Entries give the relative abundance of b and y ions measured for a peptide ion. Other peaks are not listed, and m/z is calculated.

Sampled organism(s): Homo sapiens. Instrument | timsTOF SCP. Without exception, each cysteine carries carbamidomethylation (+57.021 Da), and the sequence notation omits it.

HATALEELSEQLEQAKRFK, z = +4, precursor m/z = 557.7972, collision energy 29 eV
865.44: 0.07 = b8
803.43: 0.28 = y13++
777.47: 0.31 = y6
752.36: 0.61 = b7
738.91: 0.59 = y12++
682.37: 0.35 = y11++
649.41: 0.37 = y5
638.85: 0.30 = y10++
623.31: 0.58 = b6
605.29: 0.31 = b11++
578.38: 0.38 = y4
574.33: 0.37 = y9++
494.27: 0.29 = b5
453.76: 0.39 = y7++
450.28: 1.00 = y3
381.19: 0.70 = b4
312.16: 0.25 = b6++
310.15: 0.35 = b3

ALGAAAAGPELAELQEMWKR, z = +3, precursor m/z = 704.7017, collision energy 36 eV
1190.60: 0.28 = y9
1119.56: 0.23 = y8
990.52: 0.16 = y7
964.49: 0.30 = y18++
900.46: 0.39 = y16++
877.43: 0.45 = y6
864.94: 0.74 = y15++
829.42: 0.45 = y14++
765.39: 0.32 = y12++
749.38: 0.25 = y5
716.87: 0.50 = y11++
620.33: 0.20 = y4
583.32: 0.47 = b8
526.30: 0.36 = b7
489.29: 0.34 = y3
455.26: 0.24 = b6
384.22: 1.00 = b5
313.19: 0.66 = b4
303.21: 0.33 = y2
242.15: 0.73 = b3

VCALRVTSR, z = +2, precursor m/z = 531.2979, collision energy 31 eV
887.48: 0.52 = b8
802.49: 0.43 = y7
800.44: 0.23 = b7
699.40: 0.60 = b6
618.37: 0.55 = y5
600.33: 0.67 = b5
462.27: 0.29 = y4
444.23: 0.34 = b4
363.20: 0.89 = y3
331.14: 0.98 = b3
262.15: 0.48 = y2
260.11: 1.00 = b2

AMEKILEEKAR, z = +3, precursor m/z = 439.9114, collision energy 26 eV
1115.64: 0.13 = y9
858.50: 0.37 = y7
815.43: 0.22 = b7
745.42: 0.33 = y6
686.39: 0.34 = b6
632.34: 1.00 = y5
623.84: 0.55 = y10++
573.31: 0.55 = b5
572.31: 0.42 = b10++
558.32: 0.27 = y9++
536.79: 0.75 = b9++
503.29: 0.98 = y4
493.80: 0.41 = y8++
460.22: 0.49 = b4
429.76: 0.40 = y7++
374.25: 0.43 = y3
373.21: 0.54 = y6++
343.70: 0.56 = b6++
332.13: 0.16 = b3
246.16: 0.53 = y2

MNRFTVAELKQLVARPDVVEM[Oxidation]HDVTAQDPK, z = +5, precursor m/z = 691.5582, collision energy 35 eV
1010.49: 0.28 = y9
949.46: 0.07 = b8
873.43: 0.46 = y8
820.41: 0.16 = b7
765.93: 0.66 = b13++
758.40: 0.53 = y7
749.38: 0.50 = b6
742.86: 0.60 = y13++
716.39: 0.79 = b12++
693.32: 0.27 = y12++
659.85: 0.62 = b11++
659.34: 0.34 = y6
650.31: 1.00 = b5
579.27: 0.59 = y10++
558.29: 0.34 = y5
475.23: 0.83 = b8++
410.71: 0.72 = b7++
402.19: 0.29 = b3
375.19: 0.49 = b6++
359.19: 0.24 = y3
325.66: 0.19 = b5++
244.17: 0.60 = y2

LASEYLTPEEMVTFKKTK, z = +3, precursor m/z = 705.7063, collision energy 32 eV
1337.71: 0.18 = y11
1111.62: 0.17 = y9
1001.51: 0.62 = y17++
982.58: 0.22 = y8
966.00: 0.55 = y16++
922.48: 0.89 = y15++
857.96: 0.68 = y14++
851.53: 0.36 = y7
778.40: 0.27 = b7
776.43: 1.00 = y13++
752.47: 0.54 = y6
719.88: 0.53 = y12++
677.35: 0.27 = b6
669.36: 0.73 = y11++
651.42: 0.53 = y5
564.27: 0.42 = b5
504.35: 0.27 = y4
491.79: 0.52 = y8++
426.27: 0.42 = y7++
401.20: 0.55 = b4
376.26: 0.42 = y3
272.16: 0.82 = b3

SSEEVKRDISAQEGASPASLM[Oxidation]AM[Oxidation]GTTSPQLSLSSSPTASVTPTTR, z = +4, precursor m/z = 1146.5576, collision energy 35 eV
1404.73: 0.25 = y14
1291.65: 0.30 = y13
1204.62: 0.13 = y12
1131.04: 0.56 = b22++
1117.58: 0.10 = y11
1030.55: 0.48 = y10
933.50: 0.12 = y9
915.48: 0.24 = y18++
832.45: 0.19 = y8
802.93: 0.29 = y16++
761.42: 0.24 = y7
702.87: 0.38 = y14++
674.38: 0.29 = y6
646.33: 0.76 = y13++
602.81: 0.53 = y12++
575.31: 0.51 = y5
559.30: 0.37 = y11++
515.78: 1.00 = y10++
474.27: 0.83 = y4

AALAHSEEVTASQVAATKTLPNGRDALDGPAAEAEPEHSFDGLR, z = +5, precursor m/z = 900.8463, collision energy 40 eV
1080.53: 0.72 = b11
1057.51: 0.63 = y9
908.45: 0.44 = b9
809.38: 0.31 = b8
694.35: 0.32 = y6
680.34: 0.55 = b7
607.32: 1.00 = y5
551.29: 0.49 = b6
529.26: 0.13 = y9++
480.73: 0.88 = y8++
464.26: 0.53 = b5

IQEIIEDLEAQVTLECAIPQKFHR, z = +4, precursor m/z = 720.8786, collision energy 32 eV
1083.56: 0.46 = b9
925.54: 0.18 = y7
899.48: 0.62 = y15++
841.43: 1.00 = b7
812.45: 0.54 = y6
799.93: 0.29 = y13++
750.39: 0.78 = y12++
726.40: 0.46 = b6
715.40: 0.38 = y5
699.87: 0.71 = y11++
643.33: 0.08 = y10++
597.36: 0.08 = b5
484.28: 0.39 = b4
459.25: 0.62 = y3
371.19: 0.65 = b3
312.18: 0.41 = y2